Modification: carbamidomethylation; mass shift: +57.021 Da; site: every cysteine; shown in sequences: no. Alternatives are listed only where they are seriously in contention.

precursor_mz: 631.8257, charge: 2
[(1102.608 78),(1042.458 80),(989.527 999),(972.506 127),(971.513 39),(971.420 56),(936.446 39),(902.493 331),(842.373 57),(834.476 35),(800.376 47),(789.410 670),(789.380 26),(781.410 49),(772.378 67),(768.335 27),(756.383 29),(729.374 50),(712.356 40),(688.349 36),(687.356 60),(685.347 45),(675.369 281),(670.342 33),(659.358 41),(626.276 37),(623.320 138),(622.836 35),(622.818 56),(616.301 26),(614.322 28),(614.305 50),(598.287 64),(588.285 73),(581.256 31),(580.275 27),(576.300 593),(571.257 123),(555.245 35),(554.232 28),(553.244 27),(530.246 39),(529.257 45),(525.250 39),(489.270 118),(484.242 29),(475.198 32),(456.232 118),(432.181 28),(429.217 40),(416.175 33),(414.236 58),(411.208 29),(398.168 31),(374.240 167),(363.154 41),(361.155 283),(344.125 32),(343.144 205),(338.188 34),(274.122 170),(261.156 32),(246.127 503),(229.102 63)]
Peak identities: y(2) +NK 261.156 | y(3) +L 374.240 | y(4) +D 489.270 | y(5) +S 576.300 | y(6) +V 675.369 | y(6) 2+ 338.188 | y(7) +N 789.410 | y(8) +L 902.493 | y(9) +S 989.527 | y(10) +L 1102.608 | b(2) +CL 274.122 | b(3) +S 361.155 | b(5) +LN 588.285 | b(6) +V 687.356 | y(7)-NH3 772.378 | y(9)-H2O 971.513 | y(9)-NH3 972.506 | b(3)-H2O 343.144 | b(4)-H2O 456.232 | b(5)-NH3 571.257 | a(2) 246.127 | a(6) 659.358 | precursor-H2O 2+ 622.818 | internal SLNV 414.236 | internal NVSD 416.175
Suggested sequence: CLSLNVSDLNK (very strong)
Modified residues: only the fixed ones
Elemental formula: C52H91N15O19S
Monoisotopic mass: 1261.6336 Da
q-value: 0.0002
Precursor neutral mass: 1261.637 Da
Order not fixed by the main ion series: N10-K11

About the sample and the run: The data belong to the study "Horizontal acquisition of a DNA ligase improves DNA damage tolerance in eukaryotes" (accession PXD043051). Organism of origin: Adineta vaga. Conditions of this sample: material: whole animal soluble protein extract. Digestion of the proteins employed trypsin. The instrument used was timsTOF Pro.